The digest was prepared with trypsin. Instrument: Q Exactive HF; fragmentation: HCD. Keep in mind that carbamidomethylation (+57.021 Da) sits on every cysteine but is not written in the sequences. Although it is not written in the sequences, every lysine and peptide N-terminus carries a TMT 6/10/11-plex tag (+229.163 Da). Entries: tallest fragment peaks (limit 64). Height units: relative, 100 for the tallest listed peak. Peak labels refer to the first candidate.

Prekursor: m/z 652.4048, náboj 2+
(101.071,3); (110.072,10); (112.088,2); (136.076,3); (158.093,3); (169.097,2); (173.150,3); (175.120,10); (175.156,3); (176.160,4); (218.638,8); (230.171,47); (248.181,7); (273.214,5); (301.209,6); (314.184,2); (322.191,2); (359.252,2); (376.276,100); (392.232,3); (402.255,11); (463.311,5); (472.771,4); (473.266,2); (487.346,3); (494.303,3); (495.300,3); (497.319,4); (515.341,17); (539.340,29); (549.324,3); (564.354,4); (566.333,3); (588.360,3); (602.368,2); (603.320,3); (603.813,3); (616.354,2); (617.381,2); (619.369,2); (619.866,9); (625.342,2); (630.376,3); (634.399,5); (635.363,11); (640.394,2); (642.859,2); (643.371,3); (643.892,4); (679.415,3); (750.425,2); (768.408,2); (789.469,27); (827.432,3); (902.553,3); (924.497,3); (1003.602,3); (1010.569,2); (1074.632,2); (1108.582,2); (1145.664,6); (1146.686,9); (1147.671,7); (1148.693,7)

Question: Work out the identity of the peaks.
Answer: {"immonium Q": 101.071, "tag ion": 230.171, "a1": 273.214, "b1": 301.209, "y1-NH3": 359.252, "y1": 376.276, "b2": 402.255, "y2": 463.311, "a3": 487.346, "b3": 515.341, "y3": 564.354, "precursor-NH3++": 643.892, "y5": 789.469, "y6": 902.553, "y7": 1003.602}

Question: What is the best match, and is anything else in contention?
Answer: ATLPQTSK (fairly high, 95%)

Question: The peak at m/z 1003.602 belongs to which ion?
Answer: The peak at m/z 1003.602 is the ion y7, which here means the last 7 residues (TLPQTSK), charge 1+.

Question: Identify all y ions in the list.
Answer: y1, y2, y3, y5, y6 and y7.